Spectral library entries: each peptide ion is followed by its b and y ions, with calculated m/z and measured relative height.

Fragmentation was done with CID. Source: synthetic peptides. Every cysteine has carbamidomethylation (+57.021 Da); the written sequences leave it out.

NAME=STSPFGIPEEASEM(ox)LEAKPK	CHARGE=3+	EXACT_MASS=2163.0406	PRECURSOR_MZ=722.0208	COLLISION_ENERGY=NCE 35
222.152,1 (y4++)
244.166,13 (y2+)
276.119,24 (b3+)
343.216,5 (y6++)
372.261,1 (y3+)
373.172,4 (b4+)
443.298,5 (y4+)
481.255,4 (y8++)
520.240,19 (b5+)
560.289,9 (y10++)
572.340,5 (y5+)
577.262,5 (b6+)
624.811,15 (y11++)
685.424,27 (y6+)
690.346,97 (b7+)
737.858,387 (y13++)
794.400,106 (y14++)
822.911,246 (y15++)
832.460,5 (y7+)
896.445,181 (y16++)
944.972,873 (y17++)
960.948,11 (b18++)
961.502,31 (y8+)
988.488,999 (y18++)
1009.475,13 (b19++)
1039.012,2 (y19++)
1045.484,22 (b10+)
1048.534,9 (y9+)
1116.521,12 (b11+)
1119.571,1 (y10+)
1203.553,1 (b12+)
1474.709,2 (y13+)
1587.793,1 (y14+)
1791.883,1 (y16+)
END

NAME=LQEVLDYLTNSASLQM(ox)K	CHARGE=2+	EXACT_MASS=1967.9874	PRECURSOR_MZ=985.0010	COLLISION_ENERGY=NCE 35
294.148,94 (y2+)
371.193,100 (b3+)
422.207,296 (y3+)
470.261,210 (b4+)
498.245,12 (y9++)
535.291,301 (y4+)
583.345,158 (b5+)
622.323,925 (y5+)
636.319,7 (y11++)
693.360,404 (y6+)
698.372,255 (b6+)
750.374,18 (y13++)
780.392,676 (y7+)
861.435,570 (b7+)
864.430,114 (y15++)
894.435,967 (y8+)
928.459,42 (y16++)
974.519,415 (b8+)
995.483,904 (y9+)
1075.567,381 (b9+)
1108.567,999 (y10+)
1189.610,254 (b10+)
1271.630,681 (y11+)
1276.642,264 (b11+)
1347.679,378 (b12+)
1386.657,755 (y12+)
1434.711,157 (b13+)
1499.741,575 (y13+)
1547.795,308 (b14+)
1598.809,160 (y14+)
1675.854,135 (b15+)
1727.852,129 (y15+)
1822.889,67 (b16+)
END

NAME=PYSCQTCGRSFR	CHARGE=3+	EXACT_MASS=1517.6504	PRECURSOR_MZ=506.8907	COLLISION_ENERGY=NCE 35
175.119,8 (y1+)
205.113,2 (y3++)
261.123,70 (b2+)
283.164,2 (y4++)
311.675,4 (y5++)
322.187,13 (y2+)
348.155,15 (b3+)
391.690,16 (y6++)
409.219,7 (y3+)
442.214,45 (y7++)
565.320,2 (y4+)
586.258,70 (y9++)
599.242,1 (b10++)
622.342,7 (y5+)
629.774,999 (y10++)
636.245,9 (b5+)
711.306,404 (y11++)
737.292,8 (b6+)
883.420,2 (y7+)
897.323,1 (b7+)
954.344,1 (b8+)
1110.446,1 (b9+)
END

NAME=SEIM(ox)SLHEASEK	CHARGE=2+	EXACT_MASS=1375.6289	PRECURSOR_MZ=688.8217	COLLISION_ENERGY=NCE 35
217.082,101 (b2+)
276.155,29 (y2+)
330.166,105 (b3+)
350.667,5 (y6++)
363.187,126 (y3+)
407.209,9 (y7++)
407.692,9 (b7++)
434.225,188 (y4+)
450.725,20 (y8++)
477.201,73 (b4+)
507.732,3 (b9++)
524.242,298 (y9++)
551.248,12 (b10++)
563.267,250 (y5+)
564.233,86 (b5+)
580.784,999 (y10++)
645.306,68 (y11++)
677.317,40 (b6+)
700.326,428 (y6+)
813.410,172 (y7+)
814.376,196 (b7+)
900.442,599 (y8+)
943.419,171 (b8+)
1014.456,168 (b9+)
1047.478,284 (y9+)
1101.488,58 (b10+)
1160.562,69 (y10+)
1230.531,142 (b11+)
END

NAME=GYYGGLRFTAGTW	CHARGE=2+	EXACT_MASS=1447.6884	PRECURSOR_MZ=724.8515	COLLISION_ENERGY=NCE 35
205.097,51 (y1+)
221.092,16 (b2+)
306.145,138 (y2+)
363.166,186 (y3+)
384.155,76 (b3+)
384.195,76 (b7++)
434.203,152 (y4+)
441.177,47 (b4+)
457.730,4 (b8++)
476.256,14 (y8++)
498.198,56 (b5+)
504.767,4 (y9++)
508.253,3 (b9++)
533.277,27 (y10++)
535.251,143 (y5+)
543.772,24 (b10++)
572.283,46 (b11++)
611.282,186 (b6+)
614.809,697 (y11++)
622.807,930 (b12++)
682.320,257 (y6+)
696.341,60 (y12++)
767.383,401 (b7+)
838.421,422 (y7+)
914.452,295 (b8+)
951.505,120 (y8+)
1008.526,183 (y9+)
1015.500,805 (b9+)
1065.548,421 (y10+)
1086.537,999 (b10+)
1143.558,341 (b11+)
1228.611,102 (y11+)
1244.606,808 (b12+)
END

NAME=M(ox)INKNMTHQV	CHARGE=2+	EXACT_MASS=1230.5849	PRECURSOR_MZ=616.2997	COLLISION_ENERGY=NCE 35
246.145,55 (y2+)
261.127,41 (b2+)
308.150,2 (y5++)
309.157,4 (b5++)
365.171,11 (y6++)
375.170,22 (b3+)
383.204,92 (y3+)
425.202,2 (b7++)
484.251,70 (y4+)
486.240,53 (y8++)
493.731,144 (b8++)
557.760,999 (b9++)
729.335,94 (y6+)
748.348,56 (b6+)
849.396,101 (b7+)
857.430,42 (y7+)
971.473,82 (y8+)
986.455,234 (b8+)
1084.557,2 (y9+)
END

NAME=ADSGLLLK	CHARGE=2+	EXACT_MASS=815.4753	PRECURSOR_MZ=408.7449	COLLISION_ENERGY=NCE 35
147.113,113 (y1+)
187.071,355 (b2+)
260.197,92 (y2+)
274.103,55 (b3+)
315.713,18 (y6++)
331.125,5 (b4+)
373.226,111 (y7++)
373.281,111 (y3+)
444.209,32 (b5+)
486.365,46 (y4+)
543.386,110 (y5+)
557.293,53 (b6+)
630.419,999 (y6+)
670.377,79 (b7+)
745.445,63 (y7+)
END

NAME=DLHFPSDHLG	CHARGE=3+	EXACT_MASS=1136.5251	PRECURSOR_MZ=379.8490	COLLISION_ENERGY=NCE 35
183.592,61 (b3++)
189.123,152 (y2+)
221.108,9 (y4++)
229.118,270 (b2+)
257.126,92 (b4++)
264.624,13 (y5++)
305.653,218 (b5++)
313.151,218 (y6++)
349.169,412 (b6++)
366.177,279 (b3+)
386.685,58 (y7++)
406.682,20 (b7++)
441.209,370 (y4+)
455.214,999 (y8++)
475.212,194 (b8++)
511.756,136 (y9++)
513.246,373 (b4+)
528.241,465 (y5+)
531.754,133 (b9++)
610.298,16 (b5+)
625.294,94 (y6+)
697.330,5 (b6+)
772.362,10 (y7+)
812.357,8 (b7+)
949.416,1 (b8+)
END

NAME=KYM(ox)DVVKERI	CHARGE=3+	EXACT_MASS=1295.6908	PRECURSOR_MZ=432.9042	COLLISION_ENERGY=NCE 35
132.102,34 (y1+)
209.126,18 (y3++)
220.104,3 (b3++)
273.174,102 (y4++)
288.203,71 (y2+)
292.166,5 (b2+)
322.708,110 (y5++)
327.152,45 (b5++)
372.242,999 (y6++)
376.686,250 (b6++)
417.246,245 (y3+)
503.273,112 (y8++)
505.255,26 (b8++)
545.341,329 (y4+)
554.228,329 (b4+)
583.305,143 (b9++)
584.805,913 (y9++)
644.409,69 (y5+)
653.296,80 (b5+)
743.477,10 (y6+)
752.365,40 (b6+)
858.504,18 (y7+)
1005.540,1 (y8+)
END

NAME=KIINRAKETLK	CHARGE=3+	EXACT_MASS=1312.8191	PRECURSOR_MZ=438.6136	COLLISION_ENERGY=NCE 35
147.113,27 (y1+)
178.139,1 (b3++)
181.126,1 (y3++)
235.160,1 (b4++)
242.186,9 (b2+)
260.197,7 (y2+)
309.695,1 (y5++)
313.211,5 (b5++)
345.213,2 (y6++)
348.729,2 (b6++)
355.270,3 (b3+)
361.245,30 (y3+)
412.777,10 (b7++)
423.264,11 (y7++)
469.313,9 (b4+)
477.298,15 (b8++)
480.285,32 (y8++)
490.287,9 (y4+)
527.822,70 (b9++)
536.827,584 (y9++)
584.364,202 (b10++)
593.369,999 (y10++)
618.382,3 (y5+)
625.414,1 (b5+)
689.419,5 (y6+)
696.452,7 (b6+)
824.547,2 (b7+)
845.520,1 (y7+)
953.589,1 (b8+)
959.563,1 (y8+)
1054.637,1 (b9+)
1072.647,1 (y9+)
END

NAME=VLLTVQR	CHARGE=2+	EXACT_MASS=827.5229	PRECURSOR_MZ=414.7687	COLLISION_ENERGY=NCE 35
175.119,15 (y1+)
213.160,363 (b2+)
252.150,1 (y4++)
303.178,49 (y2+)
308.692,61 (y5++)
326.244,104 (b3+)
365.235,18 (y6++)
402.246,75 (y3+)
427.292,35 (b4+)
503.294,269 (y4+)
526.360,26 (b5+)
616.378,999 (y5+)
654.419,16 (b6+)
729.462,32 (y6+)
END

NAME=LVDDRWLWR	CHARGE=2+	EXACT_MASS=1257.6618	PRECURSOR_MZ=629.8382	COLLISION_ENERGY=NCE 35
175.119,1 (y1+)
213.160,12 (b2+)
300.161,6 (b5++)
328.187,7 (b3+)
330.684,3 (y4++)
361.198,43 (y2+)
393.201,2 (b6++)
408.735,667 (y5++)
443.214,9 (b4+)
466.248,999 (y6++)
474.282,36 (y3+)
523.762,77 (y7++)
542.782,11 (b8++)
573.296,32 (y8++)
599.315,52 (b5+)
660.362,107 (y4+)
785.394,18 (b6+)
816.463,6 (y5+)
898.478,85 (b7+)
931.490,1 (y6+)
1046.517,5 (y7+)
1084.557,128 (b8+)
1145.585,1 (y8+)
END